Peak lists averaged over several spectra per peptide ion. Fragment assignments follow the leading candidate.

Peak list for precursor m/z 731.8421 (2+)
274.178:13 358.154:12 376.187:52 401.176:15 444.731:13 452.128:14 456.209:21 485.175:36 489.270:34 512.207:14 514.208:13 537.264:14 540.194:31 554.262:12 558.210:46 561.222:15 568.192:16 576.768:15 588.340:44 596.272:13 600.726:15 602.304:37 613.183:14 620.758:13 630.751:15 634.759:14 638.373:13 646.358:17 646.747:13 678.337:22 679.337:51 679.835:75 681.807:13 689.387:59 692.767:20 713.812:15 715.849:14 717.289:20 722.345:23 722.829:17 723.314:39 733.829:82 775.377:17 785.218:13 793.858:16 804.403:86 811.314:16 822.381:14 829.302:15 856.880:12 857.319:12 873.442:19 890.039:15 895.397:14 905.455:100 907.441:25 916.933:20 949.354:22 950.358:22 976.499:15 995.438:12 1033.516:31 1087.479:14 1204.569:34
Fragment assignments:
y3	376.19
y4	489.27
y11-NH3++	537.26
b6-H2O	540.19
b6	558.21
y5	588.34
y6	689.39
precursor-H2O++	722.83
precursor-NH3++	723.31
y7	804.40
b9-H2O	857.32
y8	905.46
y9	976.50
y10	1033.52
b11	1087.48
y12	1204.57
Putative peptide: EENGGATDTVISNR [firm]
Modifications: none | Molecular formula: C57H95N19O26 | Theoretical neutral mass: 1461.6696 Da | Intensity explained: 40% | Bond coverage: 9 of 13 | Stretches of unproven order: N3-G4, S12-R14

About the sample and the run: The sample is from Zea mays. MS2 fragmentation method: CID.